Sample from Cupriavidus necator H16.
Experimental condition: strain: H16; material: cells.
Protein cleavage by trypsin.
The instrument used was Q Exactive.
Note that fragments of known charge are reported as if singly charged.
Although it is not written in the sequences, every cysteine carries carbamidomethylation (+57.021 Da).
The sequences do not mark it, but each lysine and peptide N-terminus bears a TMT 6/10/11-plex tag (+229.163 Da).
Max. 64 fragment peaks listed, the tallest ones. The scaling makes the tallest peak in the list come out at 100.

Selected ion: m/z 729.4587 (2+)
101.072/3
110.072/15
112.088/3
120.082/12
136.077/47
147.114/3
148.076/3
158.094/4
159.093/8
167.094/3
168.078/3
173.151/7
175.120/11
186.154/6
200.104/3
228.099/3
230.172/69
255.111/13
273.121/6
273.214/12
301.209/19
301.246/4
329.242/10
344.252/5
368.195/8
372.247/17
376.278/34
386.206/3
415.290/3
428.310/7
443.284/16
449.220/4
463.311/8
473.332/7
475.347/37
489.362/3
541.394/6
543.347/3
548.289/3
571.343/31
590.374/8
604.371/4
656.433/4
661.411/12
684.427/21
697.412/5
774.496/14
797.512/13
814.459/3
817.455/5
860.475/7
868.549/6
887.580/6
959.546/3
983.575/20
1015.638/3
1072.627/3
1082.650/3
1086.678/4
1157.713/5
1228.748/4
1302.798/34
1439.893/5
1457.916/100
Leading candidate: AAAQILADVK
Confidence: 0.99
Other possibilities: none close
Elemental formula: C60[13C]8H118N14[15N]2O18
Monoisotopic mass: 1456.9019 Da
Precursor mass error: +0.6 ppm
Matched intensity: 62%
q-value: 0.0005
Labelled peaks:
1457.916 → p
230.172 → whole tag
475.347 → y2
376.278 → y1
571.343 → b4
684.427 → b5
983.575 → b8
301.209 → b1
372.247 → b2
443.284 → b3
774.496 → y5
797.512 → b6
273.214 → a1
661.411 → y4
590.374 → y3
868.549 → b7
887.580 → y6
344.252 → a2
1157.713 → y9
1086.678 → y8
656.433 → a5
415.290 → a3
543.347 → a4
1082.650 → b9
1015.638 → y7
101.072 → Imm-Q